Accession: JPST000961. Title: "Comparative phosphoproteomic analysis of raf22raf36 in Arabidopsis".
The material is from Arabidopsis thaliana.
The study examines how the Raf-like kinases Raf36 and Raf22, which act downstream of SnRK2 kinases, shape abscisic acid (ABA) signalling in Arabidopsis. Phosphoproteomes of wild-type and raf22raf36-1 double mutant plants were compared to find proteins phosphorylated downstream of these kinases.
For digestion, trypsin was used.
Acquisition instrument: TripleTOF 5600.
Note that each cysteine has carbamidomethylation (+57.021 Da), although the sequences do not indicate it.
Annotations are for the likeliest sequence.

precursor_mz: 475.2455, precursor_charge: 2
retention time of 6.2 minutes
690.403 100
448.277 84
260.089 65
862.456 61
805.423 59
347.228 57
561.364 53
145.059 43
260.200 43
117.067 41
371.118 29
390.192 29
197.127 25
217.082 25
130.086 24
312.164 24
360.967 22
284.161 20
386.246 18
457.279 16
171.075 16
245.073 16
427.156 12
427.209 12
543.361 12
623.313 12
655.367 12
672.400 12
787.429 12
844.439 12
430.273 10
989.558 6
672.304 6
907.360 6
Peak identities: [(260.200, "y2 +LK"), (347.228, "y3 +S"), (448.277, "y4 +T"), (561.364, "y5 +L"), (690.403, "y6 +E"), (805.423, "y7 +D"), (862.456, "y8 +G"), (145.059, "b2 +SG"), (260.089, "b3 +D"), (130.086, "y1-NH3"), (430.273, "y4-H2O"), (672.400, "y6-H2O"), (787.429, "y7-H2O"), (844.439, "y8-H2O"), (371.118, "b4-H2O"), (117.067, "a2")]
Assignment: SGDELTSLK
Reliability: confident, 99%
Modifications: none
Chemical formula: C39H68N10O17
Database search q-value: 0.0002
Order not shown by the fragments: L8-K9